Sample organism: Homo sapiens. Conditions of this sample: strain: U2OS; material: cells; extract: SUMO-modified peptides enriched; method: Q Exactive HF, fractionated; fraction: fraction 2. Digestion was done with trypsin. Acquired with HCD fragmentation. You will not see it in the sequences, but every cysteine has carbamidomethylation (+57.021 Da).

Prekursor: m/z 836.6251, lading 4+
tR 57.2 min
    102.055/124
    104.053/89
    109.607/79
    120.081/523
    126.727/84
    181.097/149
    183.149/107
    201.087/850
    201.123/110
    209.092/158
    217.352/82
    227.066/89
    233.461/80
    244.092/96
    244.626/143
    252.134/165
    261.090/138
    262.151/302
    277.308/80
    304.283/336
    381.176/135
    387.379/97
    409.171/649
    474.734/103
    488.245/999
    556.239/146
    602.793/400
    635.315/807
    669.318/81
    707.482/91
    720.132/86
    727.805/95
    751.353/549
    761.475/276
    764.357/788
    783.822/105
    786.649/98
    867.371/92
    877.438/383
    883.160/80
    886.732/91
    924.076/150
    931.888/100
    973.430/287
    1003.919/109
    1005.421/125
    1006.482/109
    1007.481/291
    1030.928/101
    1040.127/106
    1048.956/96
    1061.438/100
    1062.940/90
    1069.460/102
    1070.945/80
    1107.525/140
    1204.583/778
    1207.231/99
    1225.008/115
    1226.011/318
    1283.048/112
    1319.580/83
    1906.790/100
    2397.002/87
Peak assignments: y2 = 262.151 | y4 = 488.245 | y4^2 = 244.626 | y5 = 635.315 | y6 = 764.357 | y7 = 877.438 | y8 = 1006.482 | y9 = 1107.525 | y10 = 1204.583 | y10^2 = 602.793 | y24^3 = 924.076 | y23-18^2 = 1319.580 | b2-18 = 209.092 | b4-18 = 409.171 | b5-18 = 556.239 | b16-18^2 = 867.371 | b17-18^2 = 931.888 | b19-18^2 = 1061.438 | b22-18^2 = 1225.008 | a1 = 102.055 | int AE = 201.087 | int DGA = 244.092 | imm(M) = 104.053 | imm(F) = 120.081
Candidate: EPAEFNGDGAFLHDNHEQMPTEIEFPESR
Match confidence: 90%
Backbone bonds with an ion: 9 of 28 | Protein match: Zinc finger protein 649 (ZNF649, Q9BS31) | Position in protein: 128-156 | Taxon: Homo sapiens | Observed mass: 3342.471 Da | Order not shown by the fragments: E1-F5, N6-M19, P26-E27, S28-R29